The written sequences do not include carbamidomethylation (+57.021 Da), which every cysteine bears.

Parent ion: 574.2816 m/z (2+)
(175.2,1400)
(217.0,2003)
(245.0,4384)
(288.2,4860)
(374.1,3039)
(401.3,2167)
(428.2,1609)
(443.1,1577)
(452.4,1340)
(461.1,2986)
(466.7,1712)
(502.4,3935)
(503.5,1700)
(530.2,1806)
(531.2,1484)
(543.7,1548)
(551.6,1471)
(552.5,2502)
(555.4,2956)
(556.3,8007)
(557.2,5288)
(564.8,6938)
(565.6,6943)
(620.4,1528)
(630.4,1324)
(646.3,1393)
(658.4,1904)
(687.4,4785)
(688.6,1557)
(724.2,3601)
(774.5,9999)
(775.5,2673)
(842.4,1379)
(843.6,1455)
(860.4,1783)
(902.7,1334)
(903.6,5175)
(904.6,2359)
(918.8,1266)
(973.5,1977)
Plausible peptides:
1. DEESGQTIIR - 99%
Mods: none
Molecular formula: C46H78N14O20
Theoretical neutral mass: 1146.5517 Da
Share of listed intensity explained: 60%
Source protein: Elongation factor G 1 (fusA1, Q1D9P5)
Protein's organism: Myxococcus xanthus
Measured neutral mass: 1146.549 Da
Peak identities: {"175.2": "y1", "217.0": "a2", "245.0": "b2", "288.2": "y2", "374.1": "b3", "401.3": "y3", "443.1": "b4-H2O", "452.4": "y8^2+", "461.1": "b4", "502.4": "y4", "503.5": "y4 M+1", "565.6": "precursor-H2O^2+", "630.4": "y5", "646.3": "b6", "687.4": "y6", "688.6": "y6 M+1", "774.5": "y7", "775.5": "y7 M+1", "842.4": "b8-H2O", "860.4": "b8", "903.6": "y8", "904.6": "y8 M+1", "973.5": "b9"}

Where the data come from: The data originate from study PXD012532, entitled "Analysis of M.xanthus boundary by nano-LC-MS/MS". organism=Myxococcus xanthus DK 1622. Conditions of this sample: strain: DK1622; material: colony cells from interaction zone; medium: CTT agar (1.5%); pairing: wild type with wild type (non-boundary); genotype: wild type. Protein cleavage by trypsin. For these measurements the instrument was LTQ Orbitrap Velos and fragmentation was done by CID. Fragment m/z values are accurate only to about 0.5.